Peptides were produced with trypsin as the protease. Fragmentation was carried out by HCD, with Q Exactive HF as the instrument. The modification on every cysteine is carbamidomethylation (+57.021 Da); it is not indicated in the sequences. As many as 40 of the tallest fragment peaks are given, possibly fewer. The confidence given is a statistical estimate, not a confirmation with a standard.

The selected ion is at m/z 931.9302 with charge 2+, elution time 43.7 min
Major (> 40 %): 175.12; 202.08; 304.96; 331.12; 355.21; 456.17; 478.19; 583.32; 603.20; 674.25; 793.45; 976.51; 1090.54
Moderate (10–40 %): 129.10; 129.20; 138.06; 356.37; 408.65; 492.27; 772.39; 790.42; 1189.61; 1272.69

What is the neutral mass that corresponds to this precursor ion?
With 1.00728 as the proton mass, (m/z − 1.00728) × 2 = 1861.846 Da.

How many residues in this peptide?
Residues: 17.

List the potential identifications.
{"(-17.03)-QQTDM(+15.99)AVNWAGGLHHAK": "firm, 99%"}

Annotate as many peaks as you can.
y1-H2O	129.10
y3	355.21
b4	456.17
y4	492.27
b5	603.20
b6	674.25
y8	790.42
y9	976.51
y10	1090.54
y11	1189.61

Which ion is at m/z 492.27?
That peak, m/z 492.27, is y4: the last 4 residues (HHAK), charge 1+.

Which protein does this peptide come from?
Histone deacetylase 2 (Hdac2, P70288), residues 128 to 144.

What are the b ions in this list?
b4, b5 and b6.

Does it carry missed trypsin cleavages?
Missed sites: 0.